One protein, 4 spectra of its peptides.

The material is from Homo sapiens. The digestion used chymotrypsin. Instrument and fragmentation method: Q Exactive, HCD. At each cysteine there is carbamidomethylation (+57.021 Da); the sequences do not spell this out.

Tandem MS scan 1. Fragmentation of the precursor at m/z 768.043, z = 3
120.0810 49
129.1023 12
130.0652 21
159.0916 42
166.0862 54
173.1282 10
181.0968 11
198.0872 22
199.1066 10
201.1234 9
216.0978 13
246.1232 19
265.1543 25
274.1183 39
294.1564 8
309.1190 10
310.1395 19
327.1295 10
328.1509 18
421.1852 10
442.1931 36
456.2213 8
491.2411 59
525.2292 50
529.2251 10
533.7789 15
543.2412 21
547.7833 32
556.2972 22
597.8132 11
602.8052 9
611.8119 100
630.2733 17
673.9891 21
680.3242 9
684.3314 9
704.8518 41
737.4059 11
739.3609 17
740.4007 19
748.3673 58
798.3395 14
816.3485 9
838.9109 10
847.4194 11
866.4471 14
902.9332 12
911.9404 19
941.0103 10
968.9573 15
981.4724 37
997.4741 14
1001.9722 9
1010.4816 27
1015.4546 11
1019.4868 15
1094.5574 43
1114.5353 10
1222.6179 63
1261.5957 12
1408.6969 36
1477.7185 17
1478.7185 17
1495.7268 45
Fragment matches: y1 +F (166.09) | y2 +V (265.15) | b3 +VGH (294.16) | b7 (737.41) | b8 +E (866.45) | b9 +D (981.47) | b9++ (491.24) | b10 +L (1094.56) | b10++ (547.78) | b11 +Q (1222.62) | b11++ (611.81) | b12 +W (1408.70) | b12++ (704.85) | b13 +S (1495.73) | b13++ (748.37) | b15++ +PT (847.42) | b16++ +E (911.94) | b17++ +N (968.96) | b18++ +T (1019.49) | b11-H2O++ (602.81) | b13-H2O (1477.72) | b13-H2O++ (739.36) | b15-NH3++ (838.91) | b16-H2O++ (902.93) | b18-H2O++ (1010.48) | a2 (129.10) | internal-TV-CO (173.13) | internal-PT-H2O (181.10) | internal-NT-H2O (198.09) | internal-PT (199.11) | internal-TV (201.12) | internal-NT (216.10) | internal-WS-CO (246.12) | internal-WS (274.12) | internal-PTE-H2O (310.14) | internal-PTE (328.15) | internal-PTEN (442.19) | internal-PTENT (543.24) | imm(F) (120.08) | imm(W) (159.09) | b13-H2O M+1 (1478.72)
Shortlist:
1. VGHTRSVEDLQWSPTENTVF [99%]

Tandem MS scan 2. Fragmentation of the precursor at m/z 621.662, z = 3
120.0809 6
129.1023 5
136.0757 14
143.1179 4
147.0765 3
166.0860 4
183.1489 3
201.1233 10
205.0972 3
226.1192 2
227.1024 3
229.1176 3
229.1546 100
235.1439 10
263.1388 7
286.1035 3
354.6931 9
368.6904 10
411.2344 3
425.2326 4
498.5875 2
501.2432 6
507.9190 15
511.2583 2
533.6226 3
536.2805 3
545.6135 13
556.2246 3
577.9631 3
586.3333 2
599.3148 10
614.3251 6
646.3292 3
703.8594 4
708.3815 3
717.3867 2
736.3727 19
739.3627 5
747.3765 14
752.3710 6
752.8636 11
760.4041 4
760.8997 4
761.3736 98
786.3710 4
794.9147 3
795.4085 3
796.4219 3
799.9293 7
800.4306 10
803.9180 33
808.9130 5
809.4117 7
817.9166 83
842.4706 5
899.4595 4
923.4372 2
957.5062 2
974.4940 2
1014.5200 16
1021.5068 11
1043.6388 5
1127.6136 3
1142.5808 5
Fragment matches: y2 +PL (229.15) | y7 (842.47) | y8 +D (957.51) | y9 +G (1014.52) | y10 +L (1127.61) | b2 +DI (229.12) | b5 +VRD (599.31) | b6 +H (736.37) | b6++ (368.69) | b7++ +L (425.23) | b9 +GD (1021.51) | b9++ (511.26) | b11++ +NR (646.33) | b13++ +TE (761.37) | b14++ +L (817.92) | b13-H2O++ (752.37) | b13-NH3++ (752.86) | b14-H2O++ (808.91) | a2 (201.12) | a6 (708.38) | internal-NRTE (501.24) | b14-H2O++ M+1 (809.41)
Shortlist:
1. DIVRDHLGDNRTELPL [99%]

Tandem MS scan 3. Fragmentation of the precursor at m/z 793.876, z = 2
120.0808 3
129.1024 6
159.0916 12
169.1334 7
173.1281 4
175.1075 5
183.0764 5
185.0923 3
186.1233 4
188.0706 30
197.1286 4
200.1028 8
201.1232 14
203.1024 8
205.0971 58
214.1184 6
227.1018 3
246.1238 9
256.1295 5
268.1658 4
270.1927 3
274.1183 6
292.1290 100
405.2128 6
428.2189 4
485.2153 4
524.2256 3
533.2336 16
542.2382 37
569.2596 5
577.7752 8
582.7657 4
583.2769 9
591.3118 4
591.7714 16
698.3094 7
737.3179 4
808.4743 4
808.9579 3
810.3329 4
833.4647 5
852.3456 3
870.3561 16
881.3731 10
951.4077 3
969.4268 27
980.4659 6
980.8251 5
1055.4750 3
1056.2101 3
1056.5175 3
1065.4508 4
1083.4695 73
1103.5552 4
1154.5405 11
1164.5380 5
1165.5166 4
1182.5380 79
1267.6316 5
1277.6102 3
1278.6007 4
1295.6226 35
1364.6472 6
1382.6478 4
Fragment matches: y1 +W (205.10) | y2 +S (292.13) | y3 +I (405.21) | b2 +TT (203.10) | b6 (583.28) | b7 +D (698.31) | b9 +GD (870.36) | b10 +V (969.43) | b10++ (485.22) | b11 +N (1083.47) | b11++ (542.24) | b12 +V (1182.54) | b12++ (591.77) | b13 +I (1295.62) | b14 +S (1382.65) | y2-H2O (274.12) | b2-H2O (185.09) | b3-H2O (256.13) | b8-H2O (737.32) | b9-H2O (852.35) | b10-H2O (951.41) | b11-H2O (1065.45) | b11-H2O++ (533.23) | b12-NH3 (1165.52) | b12-H2O++ (582.77) | b13-H2O (1277.61) | b13-NH3 (1278.60) | b14-H2O (1364.65) | a2 (175.11) | a11 (1055.48) | a12 (1154.54) | a13 (1267.63) | internal-IS-CO (173.13) | internal-VN-CO (186.12) | internal-IS (201.12) | internal-VN (214.12) | imm(W) (159.09)
Shortlist:
1. TTATAHDGDVNVISW [99%]

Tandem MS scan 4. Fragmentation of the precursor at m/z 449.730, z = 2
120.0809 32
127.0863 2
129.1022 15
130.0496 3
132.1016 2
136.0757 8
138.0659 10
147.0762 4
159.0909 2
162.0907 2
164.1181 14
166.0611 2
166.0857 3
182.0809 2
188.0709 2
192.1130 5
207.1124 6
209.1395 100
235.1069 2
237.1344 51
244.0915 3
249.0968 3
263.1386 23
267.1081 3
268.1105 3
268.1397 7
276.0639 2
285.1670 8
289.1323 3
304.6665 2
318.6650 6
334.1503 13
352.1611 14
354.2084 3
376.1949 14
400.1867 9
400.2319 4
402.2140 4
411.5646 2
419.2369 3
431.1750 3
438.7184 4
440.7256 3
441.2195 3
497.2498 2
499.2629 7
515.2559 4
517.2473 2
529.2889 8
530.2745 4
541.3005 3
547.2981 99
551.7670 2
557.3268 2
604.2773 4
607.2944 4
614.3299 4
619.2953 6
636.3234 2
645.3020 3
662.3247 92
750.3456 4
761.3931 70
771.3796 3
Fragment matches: y1 +F (166.09) | y2 +P (263.14) | y3 +R (419.24) | y4 +Q (547.30) | y5 +D (662.32) | y6 +V (761.39) | b2 +HV (237.13) | b3 +D (352.16) | b5 +QR (636.32) | b5++ (318.67) | y3-NH3 (402.21) | y4-H2O (529.29) | y4-NH3 (530.27) | y5-NH3 (645.30) | b3-H2O (334.15) | b5-NH3 (619.30) | a2 (209.14) | precursor-H2O++ (440.73) | precursor-NH3++ (441.22) | internal-DQ (244.09) | internal-QR (285.17) | internal-DQRP (497.25) | internal-VDQR (499.26) | imm(F) (120.08)
Shortlist:
1. HVDQRPF [99%]

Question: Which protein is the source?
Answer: Glutamate-rich WD repeat-containing protein 1 (GRWD1, Q9BQ67).

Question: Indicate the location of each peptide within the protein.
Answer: DIVRDHLGDNRTELPL (70-85), HVDQRPF (251-257), VGHTRSVEDLQWSPTENTVF (258-277), TTATAHDGDVNVISW (302-316).

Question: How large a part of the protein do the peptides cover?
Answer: Of 446 residues, they cover 58 (13%).